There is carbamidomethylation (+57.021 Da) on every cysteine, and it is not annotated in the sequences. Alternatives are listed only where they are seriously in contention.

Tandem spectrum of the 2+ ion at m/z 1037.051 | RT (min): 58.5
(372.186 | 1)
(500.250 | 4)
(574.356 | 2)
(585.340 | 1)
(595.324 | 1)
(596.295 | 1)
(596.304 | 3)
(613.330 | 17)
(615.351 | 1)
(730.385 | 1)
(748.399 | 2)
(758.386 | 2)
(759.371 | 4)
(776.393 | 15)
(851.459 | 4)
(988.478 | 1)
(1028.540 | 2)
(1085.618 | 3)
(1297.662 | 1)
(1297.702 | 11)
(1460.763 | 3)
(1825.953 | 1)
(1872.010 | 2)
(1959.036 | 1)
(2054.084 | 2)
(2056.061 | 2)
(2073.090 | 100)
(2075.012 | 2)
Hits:
- NSGIQIYPN[+0.9840]PVSDILNVTK, probable
Modified residues: deamidation on N9
Explained intensity: 94%
Precursor neutral mass: 2072.087 Da
Peak assignments:
  372.19 b4
  500.25 b5
  574.36 y5
  595.32 b6-H2O
  596.30 b6-NH3
  613.33 b6
  748.40 a7
  758.39 b7-H2O
  759.37 b7-NH3
  776.39 b7
  851.46 y15²⁺
  988.48 b9
  1028.54 prec-NH3²⁺
  1085.62 y10
  1297.70 y12
  1460.76 y13
  1825.95 b17
  1872.01 y17
  1959.04 y18
  2073.09 prec

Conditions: Taxon: Chryseobacterium nematophagum. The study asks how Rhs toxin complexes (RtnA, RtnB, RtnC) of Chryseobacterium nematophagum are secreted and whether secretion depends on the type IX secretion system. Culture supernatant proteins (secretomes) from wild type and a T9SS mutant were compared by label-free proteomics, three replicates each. Experimental condition: material: culture supernatant (secreted proteins); genotype: wild type; time: overnight culture; extract: TCA precipitation. Protein cleavage by trypsin. MS/MS acquired on timsTOF HT.